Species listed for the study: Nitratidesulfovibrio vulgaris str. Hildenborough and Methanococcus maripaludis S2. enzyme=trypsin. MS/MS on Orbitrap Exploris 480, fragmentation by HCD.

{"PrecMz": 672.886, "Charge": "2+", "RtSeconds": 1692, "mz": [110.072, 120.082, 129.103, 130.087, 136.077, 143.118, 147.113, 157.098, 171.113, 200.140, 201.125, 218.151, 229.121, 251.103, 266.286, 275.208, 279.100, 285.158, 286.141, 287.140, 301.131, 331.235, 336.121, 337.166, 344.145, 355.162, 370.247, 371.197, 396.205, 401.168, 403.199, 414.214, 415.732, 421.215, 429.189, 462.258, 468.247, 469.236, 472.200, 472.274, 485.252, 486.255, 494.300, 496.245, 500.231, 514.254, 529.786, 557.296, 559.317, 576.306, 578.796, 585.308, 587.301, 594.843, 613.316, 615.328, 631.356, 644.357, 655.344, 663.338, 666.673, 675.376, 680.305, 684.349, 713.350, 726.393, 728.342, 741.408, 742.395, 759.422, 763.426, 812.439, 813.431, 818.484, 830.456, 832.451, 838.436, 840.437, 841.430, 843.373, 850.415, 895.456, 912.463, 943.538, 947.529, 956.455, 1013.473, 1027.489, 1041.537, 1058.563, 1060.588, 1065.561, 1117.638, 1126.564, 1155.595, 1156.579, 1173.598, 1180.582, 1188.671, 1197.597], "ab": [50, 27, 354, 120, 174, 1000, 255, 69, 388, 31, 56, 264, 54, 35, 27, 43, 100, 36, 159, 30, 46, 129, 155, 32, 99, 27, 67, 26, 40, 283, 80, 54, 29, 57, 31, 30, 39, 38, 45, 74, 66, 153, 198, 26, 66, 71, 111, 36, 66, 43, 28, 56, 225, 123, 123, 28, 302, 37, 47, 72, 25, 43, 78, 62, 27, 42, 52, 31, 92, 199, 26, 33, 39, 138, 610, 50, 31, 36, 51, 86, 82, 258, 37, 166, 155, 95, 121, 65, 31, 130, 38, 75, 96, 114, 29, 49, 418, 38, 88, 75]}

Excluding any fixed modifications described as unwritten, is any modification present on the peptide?
No.

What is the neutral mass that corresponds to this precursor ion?
Taking the proton mass 1.00728 off the m/z and then multiplying by 2 gives 1343.757 Da.

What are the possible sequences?
GVAGLEGMELLKK [99%]

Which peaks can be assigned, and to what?
- 129.103: a2
- 147.113: y1
- 947.529: y8
- 818.484: y7
- 594.843: y11^2+
- 130.087: y1-NH3
- 1117.638: y10
- 1188.671: y11
- 157.098: b2
- 559.317: y10^2+
- 275.208: y2
- 285.158: b4
- 200.140: a3

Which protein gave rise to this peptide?
EVE domain-containing protein (DVU_2416, Q729D5, Nitratidesulfovibrio vulgaris), residues 117 to 129.